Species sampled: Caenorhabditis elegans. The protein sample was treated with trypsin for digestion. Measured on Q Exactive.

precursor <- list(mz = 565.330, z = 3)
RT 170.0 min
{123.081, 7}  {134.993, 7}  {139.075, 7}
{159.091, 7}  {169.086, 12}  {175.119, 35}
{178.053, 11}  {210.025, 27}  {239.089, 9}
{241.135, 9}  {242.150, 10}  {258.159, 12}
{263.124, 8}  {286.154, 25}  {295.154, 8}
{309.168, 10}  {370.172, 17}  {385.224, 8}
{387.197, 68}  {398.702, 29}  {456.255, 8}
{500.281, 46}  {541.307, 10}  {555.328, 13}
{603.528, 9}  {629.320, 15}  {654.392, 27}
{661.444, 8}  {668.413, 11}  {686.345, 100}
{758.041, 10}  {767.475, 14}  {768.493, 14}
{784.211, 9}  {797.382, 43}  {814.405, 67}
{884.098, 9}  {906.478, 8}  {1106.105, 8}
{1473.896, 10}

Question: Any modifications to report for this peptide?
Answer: Modifications to report: none.

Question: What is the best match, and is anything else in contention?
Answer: WVVVIGLLQGEIPDR
Match confidence: good, 90%

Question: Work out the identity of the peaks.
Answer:
686.345  y(6)+
387.197  y(3)+
814.405  y(7)+
500.281  y(4)+
797.382  y(7)-NH3+
175.119  y(1)+
398.702  y(7)-H2O++
654.392  b(6)+
286.154  b(2)+
370.172  y(3)-NH3+
629.320  y(5)+
767.475  b(7)+
258.159  a(2)+
242.150  int. LQ
385.224  b(3)+
159.091  Imm-W

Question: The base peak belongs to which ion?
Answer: Ion: y(6)+. m/z: 686.345. Corresponds to the last 6 residues (GEIPDR), charge 1+.